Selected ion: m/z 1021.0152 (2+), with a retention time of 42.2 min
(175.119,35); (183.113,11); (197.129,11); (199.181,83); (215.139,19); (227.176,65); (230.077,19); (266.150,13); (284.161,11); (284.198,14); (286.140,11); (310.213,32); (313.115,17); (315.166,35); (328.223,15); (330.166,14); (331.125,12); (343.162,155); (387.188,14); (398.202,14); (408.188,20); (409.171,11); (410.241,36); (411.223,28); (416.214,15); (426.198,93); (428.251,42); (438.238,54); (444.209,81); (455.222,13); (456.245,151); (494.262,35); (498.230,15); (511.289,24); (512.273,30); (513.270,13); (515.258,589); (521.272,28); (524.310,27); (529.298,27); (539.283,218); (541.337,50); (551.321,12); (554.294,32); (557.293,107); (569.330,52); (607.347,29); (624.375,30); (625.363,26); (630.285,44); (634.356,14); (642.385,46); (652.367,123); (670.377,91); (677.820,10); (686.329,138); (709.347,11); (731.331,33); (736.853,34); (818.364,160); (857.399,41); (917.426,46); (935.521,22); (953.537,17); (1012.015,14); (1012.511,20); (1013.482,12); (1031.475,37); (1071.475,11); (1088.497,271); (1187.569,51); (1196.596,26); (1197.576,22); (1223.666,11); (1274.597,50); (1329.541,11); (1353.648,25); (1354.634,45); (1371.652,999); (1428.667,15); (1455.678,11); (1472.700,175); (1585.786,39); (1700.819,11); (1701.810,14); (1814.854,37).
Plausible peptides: {"ILGGDLTPSVGNVSTDPNER": "almost certain, 99%"}
Molecular formula: C85H141N25O33
Theoretical neutral mass: 2040.0124 Da
Error: +1.7 ppm
Share of listed intensity explained: 78%
Cleavages seen: 16 of 19
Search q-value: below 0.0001
Protein: Probable ATP-binding protein YbiT (GPY51_00710, A0A6L9JII4)
Taxon: Photorhabdus laumondii
Assigned peaks: 175.12: y1, 515.26: y4, 630.29: y5, 731.33: y6, 818.36: y7, 917.43: y8, 1031.48: y9, 1088.50: y10, 1187.57: y11, 1274.60: y12, 1371.65: y13, 686.33: y13++, 1472.70: y14, 736.85: y14++, 1585.79: y15, 1700.82: y16, 1814.85: y18, 227.18: b2, 284.20: b3, 456.25: b5, 569.33: b6, 670.38: b7, 953.54: b10, 1223.67: b13, 498.23: y4-NH3, 1071.48: y10-NH3, 1353.65: y13-H2O, 1354.63: y13-NH3, 677.82: y13-NH3++, 1455.68: y14-NH3, 438.24: b5-H2O, 551.32: b6-H2O, 652.37: b7-H2O, 935.52: b10-H2O, 199.18: a2, 428.25: a5, 541.34: a6, 642.39: a7, 1012.02: precursor-H2O++, 197.13: internal-LT-H2O, 215.14: internal-LT, 230.08: internal-GGD, 266.15: internal-PSV-H2O, 284.16: internal-PSV, 286.14: internal-GDL, 330.17: internal-DLT, 343.16: internal-LGGD, 387.19: internal-GDLT, 455.22: internal-PSVGN, 554.29: internal-PSVGNV, 1012.51: precursor-H2O++ isotope, 1701.81: y16 isotope

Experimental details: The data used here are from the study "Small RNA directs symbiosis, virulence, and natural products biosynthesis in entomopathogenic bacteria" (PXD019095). The material is from Photorhabdus laumondii. Protease: trypsin. Source instrument: Q Exactive.